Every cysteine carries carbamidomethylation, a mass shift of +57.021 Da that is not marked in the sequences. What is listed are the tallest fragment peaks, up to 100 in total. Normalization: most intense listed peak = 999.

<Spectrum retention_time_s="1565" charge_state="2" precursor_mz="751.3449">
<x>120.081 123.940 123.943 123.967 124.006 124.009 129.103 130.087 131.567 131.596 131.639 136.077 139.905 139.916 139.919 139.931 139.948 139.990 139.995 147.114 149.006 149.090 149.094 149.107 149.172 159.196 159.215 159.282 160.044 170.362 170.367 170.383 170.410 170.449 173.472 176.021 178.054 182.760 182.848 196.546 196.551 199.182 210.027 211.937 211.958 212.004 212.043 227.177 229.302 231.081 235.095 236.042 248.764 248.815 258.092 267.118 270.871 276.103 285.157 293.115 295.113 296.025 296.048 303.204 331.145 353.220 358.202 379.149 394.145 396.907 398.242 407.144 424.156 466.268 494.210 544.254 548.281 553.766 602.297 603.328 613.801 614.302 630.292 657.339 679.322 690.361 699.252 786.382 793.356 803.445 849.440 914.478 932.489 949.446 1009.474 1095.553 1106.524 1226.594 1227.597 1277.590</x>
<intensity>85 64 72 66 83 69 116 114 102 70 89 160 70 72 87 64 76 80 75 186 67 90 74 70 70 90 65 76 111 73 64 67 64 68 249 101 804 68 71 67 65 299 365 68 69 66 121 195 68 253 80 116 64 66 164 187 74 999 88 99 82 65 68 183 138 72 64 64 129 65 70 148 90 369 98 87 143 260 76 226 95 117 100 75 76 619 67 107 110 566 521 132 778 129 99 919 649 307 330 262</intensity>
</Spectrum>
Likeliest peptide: SGMMYEISHYGVK (0.99)
Species: Kuenenia stuttgartiensis | Measured neutral mass: 1500.675 Da | Specificity: one end was not made by the enzyme
Annotation: 147.114: y(1), 303.204: y(3), 466.268: y(4), 603.328: y(5), 690.361: y(6), 803.445: y(7), 932.489: y(8), 1095.553: y(9), 548.281: y(9)++, 1226.594: y(10), 613.801: y(10)++, 679.322: y(11)++, 276.103: b(3), 407.144: b(4), 699.252: b(6), 129.103: y(1)-H2O, 130.087: y(1)-NH3, 914.478: y(8)-H2O, 258.092: b(3)-H2O, 379.149: a(4), 424.156: int. MYE, 136.077: immonium Y, 614.302: y(10)++ iso1, 1227.597: y(10) iso1

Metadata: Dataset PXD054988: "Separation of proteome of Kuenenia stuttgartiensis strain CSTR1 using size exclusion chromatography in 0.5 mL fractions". Organism: Candidatus Kuenenia stuttgartensis. Conditions of this sample: run type: fraction series; strain: CSTR1; material: cell extract; extract: size exclusion fraction F17 (0.5 mL); fraction: F17. Enzyme: trypsin. Acquisition: HCD on Orbitrap Fusion.